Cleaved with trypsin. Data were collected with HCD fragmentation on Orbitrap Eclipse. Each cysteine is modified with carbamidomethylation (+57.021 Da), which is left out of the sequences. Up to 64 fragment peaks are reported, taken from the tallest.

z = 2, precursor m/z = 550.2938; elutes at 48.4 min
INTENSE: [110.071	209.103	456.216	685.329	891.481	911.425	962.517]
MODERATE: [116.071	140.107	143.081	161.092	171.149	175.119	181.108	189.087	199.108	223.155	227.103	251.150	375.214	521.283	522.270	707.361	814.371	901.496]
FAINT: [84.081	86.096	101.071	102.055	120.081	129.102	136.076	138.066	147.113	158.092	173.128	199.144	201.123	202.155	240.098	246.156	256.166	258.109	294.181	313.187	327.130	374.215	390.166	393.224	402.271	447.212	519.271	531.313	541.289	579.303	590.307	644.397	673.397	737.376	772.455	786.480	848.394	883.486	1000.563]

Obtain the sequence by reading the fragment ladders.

With m/z 550.2938 and charge 2+, the precursor has a neutral mass of 1098.573 Da.

y-ion series, C-terminus onward, starting at 19.018 (water plus a proton):
y1 175.119: +156.101 = R
y2 246.156: +71.037 = A
y3 374.215: +128.059 = Q
y4 521.283: +147.068 = F
y5 707.361: +186.078 = W
y 891.481: +184.120 = a mass that would fit A + L/I
y 962.517: +71.036 = A
Subtracting the last y ion from MH+: 137.06 = H

b series | from N-terminus | start H+ (1.007):
b2 209.103: +208.096 = a mass that would fit A + H
b 393.224: +184.121 = a mass that would fit A + L/I
b 579.303: +186.079 = W

That gives HA[gap 184.121]WFQAR; these steps do not settle the rest.

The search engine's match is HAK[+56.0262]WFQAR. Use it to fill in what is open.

The gap of 184.121 is K[+56.0262], calculated 184.121.
Its calculated mass is 1098.572 Da, and the precursor gives 1098.573.

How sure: good, 90%
Annotation: Q immonium 101.07, H immonium 110.07, F immonium 120.08, y1-17 158.09, y1 175.12, a2 181.11, b2 209.10, y2 246.16, y3 374.22, b3-18 375.21, b3 393.22, y4 521.28, parent-18(2+) 541.29, b4 579.30, y5 707.36, y6 891.48, y7 962.52